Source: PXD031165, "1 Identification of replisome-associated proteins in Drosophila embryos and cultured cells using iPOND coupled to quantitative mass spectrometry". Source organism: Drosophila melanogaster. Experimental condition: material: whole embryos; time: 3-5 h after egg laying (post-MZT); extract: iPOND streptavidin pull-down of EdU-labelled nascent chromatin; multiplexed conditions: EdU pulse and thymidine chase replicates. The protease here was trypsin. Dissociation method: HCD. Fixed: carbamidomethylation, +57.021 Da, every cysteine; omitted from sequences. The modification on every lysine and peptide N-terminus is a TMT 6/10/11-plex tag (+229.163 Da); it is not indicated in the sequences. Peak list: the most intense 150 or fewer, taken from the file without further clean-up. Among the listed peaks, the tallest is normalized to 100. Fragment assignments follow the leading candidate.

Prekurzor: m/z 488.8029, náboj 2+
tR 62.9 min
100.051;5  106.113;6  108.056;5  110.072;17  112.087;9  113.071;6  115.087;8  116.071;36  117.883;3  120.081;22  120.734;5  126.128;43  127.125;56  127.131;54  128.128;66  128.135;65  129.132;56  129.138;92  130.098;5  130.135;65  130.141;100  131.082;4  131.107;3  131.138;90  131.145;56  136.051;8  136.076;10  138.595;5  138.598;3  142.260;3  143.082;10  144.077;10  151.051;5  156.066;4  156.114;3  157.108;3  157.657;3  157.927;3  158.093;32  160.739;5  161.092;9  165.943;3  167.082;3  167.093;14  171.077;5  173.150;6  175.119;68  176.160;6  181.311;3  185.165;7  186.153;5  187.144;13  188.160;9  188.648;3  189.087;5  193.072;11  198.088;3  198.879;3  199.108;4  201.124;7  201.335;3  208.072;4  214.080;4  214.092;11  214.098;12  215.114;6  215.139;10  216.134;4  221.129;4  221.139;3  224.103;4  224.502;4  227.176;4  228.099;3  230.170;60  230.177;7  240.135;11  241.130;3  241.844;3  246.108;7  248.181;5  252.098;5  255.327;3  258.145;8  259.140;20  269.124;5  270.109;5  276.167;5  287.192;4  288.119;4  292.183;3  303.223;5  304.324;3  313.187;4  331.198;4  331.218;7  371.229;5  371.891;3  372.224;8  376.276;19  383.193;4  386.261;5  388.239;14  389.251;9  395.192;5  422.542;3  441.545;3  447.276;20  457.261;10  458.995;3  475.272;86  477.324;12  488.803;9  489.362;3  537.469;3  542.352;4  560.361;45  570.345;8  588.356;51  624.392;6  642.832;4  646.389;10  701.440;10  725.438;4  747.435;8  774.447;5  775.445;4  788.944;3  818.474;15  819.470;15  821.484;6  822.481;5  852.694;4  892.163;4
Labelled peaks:
ion	m/z
immonium R-NH3	112.087
reporter	126.128
reporter	127.125
reporter	127.131
reporter	128.128
reporter	128.135
reporter	129.132
reporter	129.138
reporter	130.135
reporter	130.141
reporter	131.138
reporter	131.145
y1-H2O	157.108
y1-NH3	158.093
y1	175.119
cleaved tag	230.170
internal-GSL-H2O	240.135
internal-GSL	258.145
y2-NH3	259.140
y2	276.167
a1	303.223
b1	331.218
internal-GSLL	371.229
y3-NH3	372.224
b2	388.239
y3	389.251
a3	447.276
b3-H2O	457.261
b3	475.272
precursor²⁺	488.803
a4	560.361
b4-H2O	570.345
b4	588.356
y6	646.389
b5	701.440
Putative peptide: TGSLLTR
Confidence: very likely, 95%
Close rivals: nothing close
Mass error: -0.3 ppm; Matched intensity: 67%; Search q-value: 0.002; Protein: V-type proton ATPase subunit C (Vha44, Q9V7N5); Observed mass: 975.591 Da; Order not fixed by the main ion series: none